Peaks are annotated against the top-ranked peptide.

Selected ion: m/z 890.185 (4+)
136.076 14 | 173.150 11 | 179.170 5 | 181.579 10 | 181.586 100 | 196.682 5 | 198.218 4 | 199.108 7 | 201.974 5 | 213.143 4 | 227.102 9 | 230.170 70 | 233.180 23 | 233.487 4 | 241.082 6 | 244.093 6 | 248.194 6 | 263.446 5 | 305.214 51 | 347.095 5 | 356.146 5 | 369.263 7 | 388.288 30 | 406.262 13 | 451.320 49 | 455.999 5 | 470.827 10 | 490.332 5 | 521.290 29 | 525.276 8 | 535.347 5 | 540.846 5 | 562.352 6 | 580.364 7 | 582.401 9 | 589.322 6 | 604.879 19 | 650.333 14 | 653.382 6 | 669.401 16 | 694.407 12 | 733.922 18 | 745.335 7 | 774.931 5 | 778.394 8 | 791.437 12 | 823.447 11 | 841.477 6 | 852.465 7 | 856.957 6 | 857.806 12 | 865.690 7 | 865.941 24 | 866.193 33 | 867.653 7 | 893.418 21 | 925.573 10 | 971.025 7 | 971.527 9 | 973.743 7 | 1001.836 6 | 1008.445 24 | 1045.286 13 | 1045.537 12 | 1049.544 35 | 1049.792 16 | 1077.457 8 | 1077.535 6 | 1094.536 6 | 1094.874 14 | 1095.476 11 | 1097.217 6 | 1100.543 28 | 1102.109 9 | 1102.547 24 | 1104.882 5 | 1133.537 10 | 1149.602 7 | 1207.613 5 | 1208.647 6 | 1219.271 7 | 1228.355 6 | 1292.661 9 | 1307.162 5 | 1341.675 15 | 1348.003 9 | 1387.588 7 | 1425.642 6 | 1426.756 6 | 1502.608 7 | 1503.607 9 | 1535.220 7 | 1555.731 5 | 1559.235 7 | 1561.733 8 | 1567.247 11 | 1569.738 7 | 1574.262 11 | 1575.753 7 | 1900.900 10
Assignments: 451.320 = y1 | 470.827 = y3 2+ | 535.347 = y4 2+ | 406.262 = b1 | 521.290 = b2 | 650.333 = b3 | 778.394 = b4 | 893.418 = b5 | 1008.445 = b6 | 1095.476 = b7 | 1387.588 = b9 | 1502.608 = b10 | 1341.675 = y15-H3PO4 2+ | 1077.457 = b7-H2O | 865.690 = parent-H3PO4 4+ | 136.076 = Y immonium | 305.214 = whole tag | 865.941 = parent-H3PO4 4+ M+1 | 866.193 = parent-H3PO4 4+ M+2 | 1503.607 = b10 M+1
Peptide: [+304.2071]-TDEQDDSYEDS[+79.9663]EK[+304.2071]EEEGK[+304.2071]K[+304.2071] (95%)
Chemical formula: C122[13C]28H238N27[15N]8O60P
Monoisotopic mass: 3556.7088 Da
Explained intensity: 29%
Bond coverage: 12 of 18
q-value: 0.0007
Protein: Rho GTPase-activating protein, putative (PF3D7_1007200, Q8IJX0)
Residues: 561-579
Taxon: Plasmodium falciparum
Observed mass: 3556.711 Da
Order not fixed by the main ion series: Y8-E9, S11-E15, G17-K18

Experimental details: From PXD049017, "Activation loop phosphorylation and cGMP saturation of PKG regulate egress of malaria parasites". The sample was obtained from Plasmodium falciparum 3D7. The sample: strain: 3D7; material: schizonts; treatment: compound 2 for 2 h then washout for 15 min; extract: phosphopeptides (SMOAC TiO2 and Fe-NTA), high pH reversed-phase fraction; tmt mix: PKG-GFP control, pkg T695A and pkg T695E lines (rapamycin treated), 3 biological x 2 technical replicates; fraction: 4. The enzyme used for digestion was trypsin. MS2 spectra: HCD, acquired on Orbitrap Eclipse.